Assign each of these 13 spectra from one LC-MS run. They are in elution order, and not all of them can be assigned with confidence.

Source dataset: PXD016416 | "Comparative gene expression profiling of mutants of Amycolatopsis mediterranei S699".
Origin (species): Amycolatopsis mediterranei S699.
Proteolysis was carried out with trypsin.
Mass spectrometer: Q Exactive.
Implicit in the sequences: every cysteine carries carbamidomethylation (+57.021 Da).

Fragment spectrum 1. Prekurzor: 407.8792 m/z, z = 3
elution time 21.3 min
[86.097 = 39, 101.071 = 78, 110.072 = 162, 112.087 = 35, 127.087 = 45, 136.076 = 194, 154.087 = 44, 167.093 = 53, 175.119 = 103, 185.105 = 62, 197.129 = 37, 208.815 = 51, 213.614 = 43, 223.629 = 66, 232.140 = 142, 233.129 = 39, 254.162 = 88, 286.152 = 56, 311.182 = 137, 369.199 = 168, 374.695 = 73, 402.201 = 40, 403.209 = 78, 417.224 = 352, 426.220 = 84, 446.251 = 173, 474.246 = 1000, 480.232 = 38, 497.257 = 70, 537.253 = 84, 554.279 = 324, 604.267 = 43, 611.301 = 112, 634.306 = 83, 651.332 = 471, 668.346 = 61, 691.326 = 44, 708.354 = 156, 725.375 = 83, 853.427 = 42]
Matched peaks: no assignments
Matches: no peptide assigned

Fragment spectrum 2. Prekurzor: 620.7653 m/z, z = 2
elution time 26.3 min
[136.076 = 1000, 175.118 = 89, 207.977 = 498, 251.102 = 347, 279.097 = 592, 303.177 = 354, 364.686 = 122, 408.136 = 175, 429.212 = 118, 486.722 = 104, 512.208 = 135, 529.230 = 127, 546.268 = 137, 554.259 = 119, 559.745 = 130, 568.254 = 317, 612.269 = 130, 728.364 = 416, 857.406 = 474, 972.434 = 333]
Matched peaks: no assignments
Matches: not identified

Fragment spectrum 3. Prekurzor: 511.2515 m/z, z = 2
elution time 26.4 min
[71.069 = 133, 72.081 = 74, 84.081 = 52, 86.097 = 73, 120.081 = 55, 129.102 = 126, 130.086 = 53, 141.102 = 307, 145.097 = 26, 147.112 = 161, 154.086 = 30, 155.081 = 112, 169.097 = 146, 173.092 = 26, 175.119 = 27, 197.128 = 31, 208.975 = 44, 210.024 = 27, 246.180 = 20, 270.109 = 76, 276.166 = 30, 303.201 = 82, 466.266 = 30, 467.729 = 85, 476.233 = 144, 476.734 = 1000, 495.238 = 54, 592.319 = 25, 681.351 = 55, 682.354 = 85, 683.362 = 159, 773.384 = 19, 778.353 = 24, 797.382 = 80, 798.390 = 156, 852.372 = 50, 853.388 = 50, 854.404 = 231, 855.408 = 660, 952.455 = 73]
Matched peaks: no assignments
Matches: no confident match

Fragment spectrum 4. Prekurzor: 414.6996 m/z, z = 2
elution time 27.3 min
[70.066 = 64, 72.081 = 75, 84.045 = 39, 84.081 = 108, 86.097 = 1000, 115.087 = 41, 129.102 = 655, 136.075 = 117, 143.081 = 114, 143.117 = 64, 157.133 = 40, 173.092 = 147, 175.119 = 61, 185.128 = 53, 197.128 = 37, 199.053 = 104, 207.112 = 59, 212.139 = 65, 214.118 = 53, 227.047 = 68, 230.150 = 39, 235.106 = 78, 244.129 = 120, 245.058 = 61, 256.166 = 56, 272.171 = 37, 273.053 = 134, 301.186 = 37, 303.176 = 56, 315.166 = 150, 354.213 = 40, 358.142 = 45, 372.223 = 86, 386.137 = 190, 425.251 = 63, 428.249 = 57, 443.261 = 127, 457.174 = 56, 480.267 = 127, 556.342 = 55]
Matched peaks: no assignments
Matches: not identified

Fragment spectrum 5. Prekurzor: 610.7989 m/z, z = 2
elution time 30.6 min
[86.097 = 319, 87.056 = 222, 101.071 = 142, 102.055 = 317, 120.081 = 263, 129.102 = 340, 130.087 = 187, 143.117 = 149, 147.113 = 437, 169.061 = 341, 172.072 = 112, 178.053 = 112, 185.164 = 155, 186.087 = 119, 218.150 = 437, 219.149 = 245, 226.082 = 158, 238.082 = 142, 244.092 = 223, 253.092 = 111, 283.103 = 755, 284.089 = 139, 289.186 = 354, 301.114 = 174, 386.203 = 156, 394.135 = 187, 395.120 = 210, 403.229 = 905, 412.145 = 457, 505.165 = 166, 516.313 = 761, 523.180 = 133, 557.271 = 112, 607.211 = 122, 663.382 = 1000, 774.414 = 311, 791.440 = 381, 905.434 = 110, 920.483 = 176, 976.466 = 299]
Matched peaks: no assignments
Matches: no peptide assigned

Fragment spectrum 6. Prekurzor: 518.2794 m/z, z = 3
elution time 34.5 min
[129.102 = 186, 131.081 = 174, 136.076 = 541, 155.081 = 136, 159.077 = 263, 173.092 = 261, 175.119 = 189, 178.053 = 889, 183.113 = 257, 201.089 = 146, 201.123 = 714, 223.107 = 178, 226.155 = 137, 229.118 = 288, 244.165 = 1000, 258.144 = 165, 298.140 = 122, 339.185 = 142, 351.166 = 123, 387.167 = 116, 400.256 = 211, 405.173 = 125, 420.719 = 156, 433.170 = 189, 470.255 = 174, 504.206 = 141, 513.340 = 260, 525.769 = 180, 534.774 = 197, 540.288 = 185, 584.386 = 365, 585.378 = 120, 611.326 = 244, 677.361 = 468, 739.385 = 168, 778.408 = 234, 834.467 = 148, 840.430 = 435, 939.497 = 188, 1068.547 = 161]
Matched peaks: no assignments
Matches: no confident match
Some peaks fit a peptide that may have been co-isolated: EVSAVEVTQAHLDR [z=3] - 175.119 [y1] | 229.118 [b2] | 540.288 [y4] | 611.326 [y5] | 739.385 [y6] | 840.430 [y7] | 939.497 [y8] | 1068.547 [y9]

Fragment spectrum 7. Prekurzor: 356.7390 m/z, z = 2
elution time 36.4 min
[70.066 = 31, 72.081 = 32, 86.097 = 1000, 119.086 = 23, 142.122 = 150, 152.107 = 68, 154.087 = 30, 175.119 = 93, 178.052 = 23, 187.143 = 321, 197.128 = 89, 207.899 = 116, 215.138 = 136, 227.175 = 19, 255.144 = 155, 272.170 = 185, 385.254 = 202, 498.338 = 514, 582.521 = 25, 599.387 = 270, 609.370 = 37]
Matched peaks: no assignments
Matches: not identified

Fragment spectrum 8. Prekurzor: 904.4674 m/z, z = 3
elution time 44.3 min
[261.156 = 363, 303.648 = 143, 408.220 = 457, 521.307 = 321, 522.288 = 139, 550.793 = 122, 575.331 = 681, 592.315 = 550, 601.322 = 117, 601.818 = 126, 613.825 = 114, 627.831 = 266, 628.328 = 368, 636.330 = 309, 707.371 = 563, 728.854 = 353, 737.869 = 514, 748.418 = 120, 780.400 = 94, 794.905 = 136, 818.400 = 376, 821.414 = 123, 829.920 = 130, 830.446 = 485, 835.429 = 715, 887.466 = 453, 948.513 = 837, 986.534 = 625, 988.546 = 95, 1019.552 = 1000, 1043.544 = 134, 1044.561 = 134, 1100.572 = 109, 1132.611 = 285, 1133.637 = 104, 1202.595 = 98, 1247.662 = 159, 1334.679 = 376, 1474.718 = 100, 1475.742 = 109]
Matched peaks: no assignments
Matches: no confident match

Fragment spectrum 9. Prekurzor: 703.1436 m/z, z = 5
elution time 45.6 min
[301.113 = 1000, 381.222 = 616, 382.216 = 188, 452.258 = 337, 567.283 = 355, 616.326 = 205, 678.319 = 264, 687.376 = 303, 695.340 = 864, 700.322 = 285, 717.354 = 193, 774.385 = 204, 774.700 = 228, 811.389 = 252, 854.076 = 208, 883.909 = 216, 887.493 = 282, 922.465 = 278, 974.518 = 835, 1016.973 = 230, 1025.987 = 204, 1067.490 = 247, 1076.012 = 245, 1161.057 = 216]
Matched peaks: no assignments
Matches: unknown

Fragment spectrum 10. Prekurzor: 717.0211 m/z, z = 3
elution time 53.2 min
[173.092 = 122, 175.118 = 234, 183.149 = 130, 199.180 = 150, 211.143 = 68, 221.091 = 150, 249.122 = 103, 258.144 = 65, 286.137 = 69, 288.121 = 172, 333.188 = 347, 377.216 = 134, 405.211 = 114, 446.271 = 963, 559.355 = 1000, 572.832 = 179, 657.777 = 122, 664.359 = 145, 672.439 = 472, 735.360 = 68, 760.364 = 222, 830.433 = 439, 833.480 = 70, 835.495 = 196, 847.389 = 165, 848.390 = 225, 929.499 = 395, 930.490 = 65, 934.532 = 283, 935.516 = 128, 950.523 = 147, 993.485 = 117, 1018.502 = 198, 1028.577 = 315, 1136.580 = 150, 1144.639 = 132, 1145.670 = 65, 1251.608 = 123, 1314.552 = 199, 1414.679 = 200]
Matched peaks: no assignments
Matches: not identified

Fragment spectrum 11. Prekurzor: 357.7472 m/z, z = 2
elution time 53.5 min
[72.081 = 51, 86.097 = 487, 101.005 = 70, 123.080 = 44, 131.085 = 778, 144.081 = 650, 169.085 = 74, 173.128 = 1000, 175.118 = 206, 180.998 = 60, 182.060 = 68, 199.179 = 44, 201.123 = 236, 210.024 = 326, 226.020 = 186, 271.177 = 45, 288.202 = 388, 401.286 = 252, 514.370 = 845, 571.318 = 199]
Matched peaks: no assignments
Matches: no peptide assigned

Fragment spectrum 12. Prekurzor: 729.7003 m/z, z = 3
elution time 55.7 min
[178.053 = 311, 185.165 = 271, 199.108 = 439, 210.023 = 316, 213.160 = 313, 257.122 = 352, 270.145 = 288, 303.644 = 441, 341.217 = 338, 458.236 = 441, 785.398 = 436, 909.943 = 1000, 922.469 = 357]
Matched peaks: 458.236 [y4] | 922.469 [y8] | 199.108 [b2 +TP] | 270.145 [b3 +A]
Matches:
1) TPAGGALNFTATYHDIVPGER - possible, 60%

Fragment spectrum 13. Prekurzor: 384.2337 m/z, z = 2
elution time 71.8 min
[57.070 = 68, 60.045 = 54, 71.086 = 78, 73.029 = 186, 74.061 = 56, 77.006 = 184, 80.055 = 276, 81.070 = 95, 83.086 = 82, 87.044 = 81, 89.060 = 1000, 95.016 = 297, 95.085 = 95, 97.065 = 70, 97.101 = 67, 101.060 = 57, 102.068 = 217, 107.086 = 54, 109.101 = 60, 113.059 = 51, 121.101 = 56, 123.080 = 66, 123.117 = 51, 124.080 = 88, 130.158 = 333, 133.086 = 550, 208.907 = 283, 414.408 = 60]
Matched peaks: no assignments
Matches: no peptide assigned